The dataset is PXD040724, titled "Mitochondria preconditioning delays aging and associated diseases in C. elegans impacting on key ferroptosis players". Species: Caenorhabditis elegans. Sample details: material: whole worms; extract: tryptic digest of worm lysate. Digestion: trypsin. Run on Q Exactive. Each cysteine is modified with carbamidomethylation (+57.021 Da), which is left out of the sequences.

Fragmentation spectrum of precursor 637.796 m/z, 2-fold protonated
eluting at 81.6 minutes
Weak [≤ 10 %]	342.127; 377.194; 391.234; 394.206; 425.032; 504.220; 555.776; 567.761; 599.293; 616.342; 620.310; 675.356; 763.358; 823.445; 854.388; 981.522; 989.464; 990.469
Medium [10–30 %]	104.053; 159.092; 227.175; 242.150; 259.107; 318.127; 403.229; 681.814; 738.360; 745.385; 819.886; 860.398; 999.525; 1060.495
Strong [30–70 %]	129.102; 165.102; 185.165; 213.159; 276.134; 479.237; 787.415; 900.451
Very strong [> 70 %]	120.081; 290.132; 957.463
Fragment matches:
104.05	imm. M
159.09	imm. W
290.13	a2+
318.13	b2+
342.13	int. PDE
403.23	y3+
479.24	y8++
616.34	y5+
745.39	y6+
957.46	y8+
Top candidate: MWPDENVVER
Confidence: 99%
Modified residues: none
Chemical formula: C55H83N15O18S
Share of listed intensity explained: 36%
Backbone bonds with an ion: 4 of 9
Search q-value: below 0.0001
Protein match: Eukaryotic translation initiation factor 3 subunit L (eif-3.L, Q95QW0)
Location: 75-84
Protein's organism: Caenorhabditis elegans
Observed mass: 1273.577 Da